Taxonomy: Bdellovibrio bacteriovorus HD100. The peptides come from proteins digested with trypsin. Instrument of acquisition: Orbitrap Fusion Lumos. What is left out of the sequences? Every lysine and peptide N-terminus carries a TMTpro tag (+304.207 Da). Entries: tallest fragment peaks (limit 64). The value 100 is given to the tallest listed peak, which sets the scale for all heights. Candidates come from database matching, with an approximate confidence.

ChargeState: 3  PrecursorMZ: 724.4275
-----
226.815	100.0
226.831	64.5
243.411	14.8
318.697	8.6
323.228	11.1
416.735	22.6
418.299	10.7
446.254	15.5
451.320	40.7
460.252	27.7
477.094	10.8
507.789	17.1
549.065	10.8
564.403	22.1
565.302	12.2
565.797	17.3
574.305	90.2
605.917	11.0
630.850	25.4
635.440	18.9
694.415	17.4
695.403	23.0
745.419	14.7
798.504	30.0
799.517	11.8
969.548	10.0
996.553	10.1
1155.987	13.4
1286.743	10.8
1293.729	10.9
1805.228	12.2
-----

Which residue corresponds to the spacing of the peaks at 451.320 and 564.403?
A difference of 113.083 is observed; it matches leucine or isoleucine (L/I), residue mass 113.084.

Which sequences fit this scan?
* YINHSIDLIYAIK | 0.99

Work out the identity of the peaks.
b7++ (574.305) | y1+ (451.320) | y4+ (798.504) | b5++ (460.252) | b8++ (630.850) | b3+ (695.403) | b4++ (416.735) | y2+ (564.403) | y3+ (635.440) | b7-NH3++ (565.797) | b6-H2O++ (507.789) | b7-H2O++ (565.302)

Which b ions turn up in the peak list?
b3, b4, b5, b7 and b8.

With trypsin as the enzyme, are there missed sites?
None.

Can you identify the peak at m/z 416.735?
Ion: b4++. m/z: 416.735. Corresponds to the first 4 residues (YINH), charge 2+.